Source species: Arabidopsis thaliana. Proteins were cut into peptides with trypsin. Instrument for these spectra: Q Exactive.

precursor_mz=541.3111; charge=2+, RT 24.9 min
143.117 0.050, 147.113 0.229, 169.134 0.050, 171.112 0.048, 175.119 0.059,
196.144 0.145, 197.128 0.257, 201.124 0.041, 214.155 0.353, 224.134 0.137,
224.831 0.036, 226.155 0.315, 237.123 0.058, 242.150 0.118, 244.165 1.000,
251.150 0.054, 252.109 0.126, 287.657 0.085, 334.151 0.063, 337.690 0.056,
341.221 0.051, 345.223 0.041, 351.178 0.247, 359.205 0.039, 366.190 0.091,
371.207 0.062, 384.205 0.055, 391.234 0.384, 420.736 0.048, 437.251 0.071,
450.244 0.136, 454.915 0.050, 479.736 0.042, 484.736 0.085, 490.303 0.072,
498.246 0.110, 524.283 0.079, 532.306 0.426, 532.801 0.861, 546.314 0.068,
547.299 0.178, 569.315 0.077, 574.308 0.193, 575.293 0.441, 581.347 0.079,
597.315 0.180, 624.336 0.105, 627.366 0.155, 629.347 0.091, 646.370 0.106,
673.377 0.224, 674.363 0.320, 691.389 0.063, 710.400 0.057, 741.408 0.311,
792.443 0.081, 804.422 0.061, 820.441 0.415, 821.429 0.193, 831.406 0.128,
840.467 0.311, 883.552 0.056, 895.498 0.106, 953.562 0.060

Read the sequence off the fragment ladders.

Neutral mass 1080.608 Da (precursor m/z 541.3111, 2+).

Stepping through the y ions from the C-terminus, beginning from water plus a proton (19.018):
y1 147.113: +128.095 = K
y2 244.165: +97.052 = P
y3 391.234: +147.069 = F
y4 490.303: +99.069 = V
y5 627.366: +137.063 = H
y6 741.408: +114.042 = N
y7 840.467: +99.059 = V
y8 953.562: +113.095 = L/I
From the last y ion up to MH+: 128.05 = Q

The b series is read from the N-terminus and starts from a proton (1.007):
b2 242.150: +241.143 = possibly L/I + Q (order not shown)
b3 341.221: +99.071 = V
b(n) 691.389: +350.168 = a gap (residues unknown)
What is left from the last b ion to MH+ less water: 372.22 = a gap (residues unknown)

The peptide QLVNHVFPK is the match, with a theoretical mass of 1080.608 Da. Note that the steps do not separate L from I.

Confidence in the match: near certain, 99%
Peak labels: y1 at 147.11; a2 at 214.16; y2-H2O at 226.16; b2 at 242.15; y2 at 244.17; int(NH) at 252.11; b5-H2O 2+ at 287.66; b6-NH3 2+ at 337.69; b3 at 341.22; int(VNH) at 351.18; y6 2+ at 371.21; int(HVF) at 384.21; y3 at 391.23; y7 2+ at 420.74; b4-H2O at 437.25; int(VNHV) at 450.24; y4 at 490.30; int(NHVF) at 498.25; prec-H2O 2+ at 532.31; prec-NH3 2+ at 532.80; b5-H2O at 574.31; b5-NH3 at 575.29; y5 at 627.37; b6-H2O at 673.38; b6-NH3 at 674.36; b6 at 691.39; y6 at 741.41; b7-H2O at 820.44; b7-NH3 at 821.43; y7 at 840.47; y8 at 953.56